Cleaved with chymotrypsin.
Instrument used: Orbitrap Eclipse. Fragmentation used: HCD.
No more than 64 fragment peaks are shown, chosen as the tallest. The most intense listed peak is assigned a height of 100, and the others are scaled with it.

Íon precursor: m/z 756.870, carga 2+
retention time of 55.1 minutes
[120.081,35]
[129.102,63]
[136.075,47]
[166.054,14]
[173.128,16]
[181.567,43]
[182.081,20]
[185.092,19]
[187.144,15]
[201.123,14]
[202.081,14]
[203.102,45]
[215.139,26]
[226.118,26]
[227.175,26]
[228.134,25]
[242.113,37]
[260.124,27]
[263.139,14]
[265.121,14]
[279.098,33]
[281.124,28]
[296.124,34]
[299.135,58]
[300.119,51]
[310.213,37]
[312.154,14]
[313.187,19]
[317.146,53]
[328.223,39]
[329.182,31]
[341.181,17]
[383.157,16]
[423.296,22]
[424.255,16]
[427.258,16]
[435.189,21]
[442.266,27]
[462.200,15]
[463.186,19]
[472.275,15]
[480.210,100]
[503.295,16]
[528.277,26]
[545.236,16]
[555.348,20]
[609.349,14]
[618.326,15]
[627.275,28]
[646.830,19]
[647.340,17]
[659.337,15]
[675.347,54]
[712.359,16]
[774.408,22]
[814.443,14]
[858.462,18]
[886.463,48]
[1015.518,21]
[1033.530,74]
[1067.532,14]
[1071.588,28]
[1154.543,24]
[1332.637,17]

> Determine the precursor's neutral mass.
Using (m/z − 1.00728) × 2, the mass is 1511.725 Da.

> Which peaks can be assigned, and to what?
182.081: y1
296.124: y2
383.157: y3
480.210: y4
627.275: y5
1154.543: y11
260.124: b3
659.337: b7
886.463: b10
1033.530: b11
279.098: y2-NH3
462.200: y4-H2O
463.186: y4-NH3
242.113: b3-H2O
341.181: b4-H2O
712.359: b8-H2O
1015.518: b11-H2O
858.462: a10
228.134: AGV internal
281.124: PSN-H2O internal
299.135: PSN internal
120.081: Imm-F
136.075: Imm-Y

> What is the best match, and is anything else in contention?
TGTVGDKAGVFPSNY
How sure: very high, 98%